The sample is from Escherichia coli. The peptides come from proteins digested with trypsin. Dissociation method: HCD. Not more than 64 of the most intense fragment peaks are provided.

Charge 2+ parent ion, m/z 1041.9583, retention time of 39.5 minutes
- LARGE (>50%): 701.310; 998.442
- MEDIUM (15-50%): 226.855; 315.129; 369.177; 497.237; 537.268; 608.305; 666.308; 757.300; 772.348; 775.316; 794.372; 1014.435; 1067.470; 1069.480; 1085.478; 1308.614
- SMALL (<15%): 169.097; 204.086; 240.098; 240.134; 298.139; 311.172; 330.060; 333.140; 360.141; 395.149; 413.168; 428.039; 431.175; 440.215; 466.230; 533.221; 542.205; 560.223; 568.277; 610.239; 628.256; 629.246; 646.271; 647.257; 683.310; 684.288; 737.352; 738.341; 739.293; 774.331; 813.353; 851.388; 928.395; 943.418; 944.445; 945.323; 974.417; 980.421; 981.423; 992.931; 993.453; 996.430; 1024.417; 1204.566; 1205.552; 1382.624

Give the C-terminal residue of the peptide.
It is glutamate (E).

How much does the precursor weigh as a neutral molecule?
With 1.00728 as the proton mass, (m/z − 1.00728) × 2 = 2081.902 Da.

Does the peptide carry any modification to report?
Yes: deamidation on Q5.

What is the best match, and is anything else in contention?
EATEQ(deam)SQPAAAPEAPAAEQGE
Est. probability: 90%
Other contenders: EATEQSQ(deam)PAAAPEAPAAEQGE (confidence 10%)

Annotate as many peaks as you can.
  333.14 y3+
  533.22 y5+
  701.31 y7+
  772.35 y8+
  998.44 y10+
  1069.48 y11+
  1308.61 y14+
  431.18 b4+
  560.22 b5+
  647.26 b6+
  775.32 b7+
  943.42 b9+
  1014.44 b10+
  1085.48 b11+
  1382.62 b14+
  315.13 y3-H2O+
  683.31 y7-H2O+
  684.29 y7-NH3+
  980.42 y10-H2O+
  981.42 y10-NH3+
  413.17 b4-H2O+
  542.21 b5-H2O+
  629.25 b6-H2O+
  757.30 b7-H2O+
  996.43 b10-H2O+
  1067.47 b11-H2O+
  169.10 internal PA
  240.13 internal PAA
  298.14 internal APE
  311.17 internal PAAA
  360.14 internal TEQ(deam)
  369.18 internal AAPE
  466.23 internal PEAPA
  497.24 internal PAAEQ
  537.27 internal PAAAPE

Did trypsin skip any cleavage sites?
None were missed.